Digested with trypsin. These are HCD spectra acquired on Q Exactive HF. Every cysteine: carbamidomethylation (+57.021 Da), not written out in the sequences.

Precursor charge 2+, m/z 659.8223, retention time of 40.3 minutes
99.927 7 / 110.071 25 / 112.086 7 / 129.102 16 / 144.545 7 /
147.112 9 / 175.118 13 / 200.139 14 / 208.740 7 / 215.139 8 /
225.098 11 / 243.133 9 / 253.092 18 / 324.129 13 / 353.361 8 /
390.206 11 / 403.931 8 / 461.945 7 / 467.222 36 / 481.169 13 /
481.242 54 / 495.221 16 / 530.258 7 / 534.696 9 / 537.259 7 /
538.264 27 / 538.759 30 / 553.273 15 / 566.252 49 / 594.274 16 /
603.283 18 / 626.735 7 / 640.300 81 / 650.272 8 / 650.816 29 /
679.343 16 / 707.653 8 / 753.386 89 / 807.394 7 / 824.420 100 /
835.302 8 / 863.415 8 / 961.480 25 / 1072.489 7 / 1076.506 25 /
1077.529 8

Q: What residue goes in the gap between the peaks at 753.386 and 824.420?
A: The interval measures 71.034 and matches alanine (A), residue mass 71.037.

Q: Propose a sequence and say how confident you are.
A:
1) IEDHAISYTNR (confidence 0.99)

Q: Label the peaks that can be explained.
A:
  824.420 y7+
  753.386 y6+
  640.300 y5+
  481.242 y8++
  566.252 b5+
  467.222 a4+
  538.759 y9++
  650.816 precursor-H2O++
  538.264 a5+
  110.071 H immonium
  1076.506 y9+
  961.480 y8+
  603.283 y10++
  253.092 internal DH
  594.274 y10-H2O++
  679.343 b6+
  495.221 b4+
  553.273 y4+
  175.118 y1+
  324.129 internal DHA
  225.098 internal DH-CO
  390.206 y3+
  243.133 b2+
  215.139 a2+
  807.394 y7-NH3+
  112.086 R-NH3 immonium

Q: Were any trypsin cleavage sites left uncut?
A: No missed cleavages.

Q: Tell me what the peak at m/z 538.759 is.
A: mz=538.759; ion=y9++; description=the last 9 residues (DHAISYTNR), charge 2+

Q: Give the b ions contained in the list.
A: b2, b4, b5 and b6.